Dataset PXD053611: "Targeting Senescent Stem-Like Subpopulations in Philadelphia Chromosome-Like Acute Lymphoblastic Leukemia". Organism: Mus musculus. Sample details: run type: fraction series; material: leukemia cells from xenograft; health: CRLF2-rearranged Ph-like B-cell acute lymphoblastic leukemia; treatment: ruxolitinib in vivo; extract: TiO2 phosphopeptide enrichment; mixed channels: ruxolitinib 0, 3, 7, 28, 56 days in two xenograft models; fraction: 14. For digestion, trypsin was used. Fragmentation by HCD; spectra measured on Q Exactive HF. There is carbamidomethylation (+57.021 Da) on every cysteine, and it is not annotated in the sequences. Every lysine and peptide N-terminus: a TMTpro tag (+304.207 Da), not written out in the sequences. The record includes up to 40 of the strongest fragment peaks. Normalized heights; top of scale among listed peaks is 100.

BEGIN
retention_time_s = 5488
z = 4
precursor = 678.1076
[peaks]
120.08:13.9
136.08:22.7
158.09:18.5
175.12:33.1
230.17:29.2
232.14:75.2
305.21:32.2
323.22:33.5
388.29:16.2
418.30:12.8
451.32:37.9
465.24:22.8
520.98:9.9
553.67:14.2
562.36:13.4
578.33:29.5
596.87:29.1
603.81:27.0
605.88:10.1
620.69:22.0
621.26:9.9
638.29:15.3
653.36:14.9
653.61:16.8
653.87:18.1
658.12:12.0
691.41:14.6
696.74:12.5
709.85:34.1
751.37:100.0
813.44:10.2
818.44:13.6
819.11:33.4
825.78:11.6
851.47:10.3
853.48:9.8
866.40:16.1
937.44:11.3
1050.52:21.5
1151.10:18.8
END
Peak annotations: 175.12 y1 +R | 232.14 y2 +G | 638.29 y5 +NYE | 751.37 y6 +I | 866.40 y7 +D | 937.44 y8 +A | 1050.52 y9 +L | 603.81 y10++ +R | 709.85 y12++ +PD | 465.24 b1 +C | 578.33 b2 +L | 691.41 b3 +I | 562.36 b4++ +K | 158.09 y1-NH3 | 621.26 y5-NH3 | 596.87 b5-H3PO4++ | 136.08 immonium Y | 305.21 whole tag
Interpretation: CLIKS[+79.9663]PDRLADINYEGR picked at isotope +1 (confidence 99%)
Mods: phosphorylation on S5
Calculated monoisotopic mass: 2707.4014 Da
Cleavages seen: 13 of 16
From protein: Nuclear pore complex protein Nup98-Nup96 (Nup98, Q6PFD9)
Position in protein: 835-851
Species: Mus musculus
Observed mass: 2708.401 Da (M+1 peak)
Order not shown by the fragments: P6-D7, N13-E15